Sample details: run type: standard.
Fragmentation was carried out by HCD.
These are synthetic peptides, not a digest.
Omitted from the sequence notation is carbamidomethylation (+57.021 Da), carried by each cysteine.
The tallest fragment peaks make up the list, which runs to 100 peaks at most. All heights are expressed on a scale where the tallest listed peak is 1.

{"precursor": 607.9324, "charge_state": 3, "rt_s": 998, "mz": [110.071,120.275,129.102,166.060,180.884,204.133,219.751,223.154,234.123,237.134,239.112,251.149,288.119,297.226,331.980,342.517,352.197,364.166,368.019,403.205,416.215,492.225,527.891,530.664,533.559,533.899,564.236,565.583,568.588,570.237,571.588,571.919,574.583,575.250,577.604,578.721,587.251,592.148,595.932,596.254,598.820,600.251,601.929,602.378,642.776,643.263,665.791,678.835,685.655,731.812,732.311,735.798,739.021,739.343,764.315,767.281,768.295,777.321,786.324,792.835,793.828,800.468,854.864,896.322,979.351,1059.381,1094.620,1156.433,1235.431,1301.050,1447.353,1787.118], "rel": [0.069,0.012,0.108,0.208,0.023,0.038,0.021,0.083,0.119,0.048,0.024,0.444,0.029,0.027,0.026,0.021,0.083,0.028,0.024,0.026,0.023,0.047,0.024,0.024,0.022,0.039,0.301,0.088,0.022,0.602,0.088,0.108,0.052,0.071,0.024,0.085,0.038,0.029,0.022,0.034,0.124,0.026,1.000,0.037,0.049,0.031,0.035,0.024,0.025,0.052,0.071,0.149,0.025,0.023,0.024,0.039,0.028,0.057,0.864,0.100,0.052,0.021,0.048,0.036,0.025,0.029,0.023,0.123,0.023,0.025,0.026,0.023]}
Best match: IHTGEKPYECDQCGK - almost certain
Modifications: only the fixed ones; Observed mass: 1820.775 Da; Residues whose order the peaks leave open: G4-E5, C10-D11, G14-K15
Ions assigned: 110.071 (imm(H)); 129.102 (y1-18); 204.133 (y2); 223.154 (a2); 239.112 (internal-HT); 251.149 (b2); 288.119 (internal-TGE); 352.197 (b3); 364.166 (y3); 416.215 (internal-TGEK); 492.225 (y4); 570.237 (y14^3); 578.721 (y9^2); 601.929 (p-18^3); 642.776 (y10^2); 665.791 (b11^2); 735.798 (y12^2); 767.281 (y6); 777.321 (y13-18^2); 786.324 (y13^2); 854.864 (y14^2); 896.322 (y7); 1059.381 (y8); 1156.433 (y9)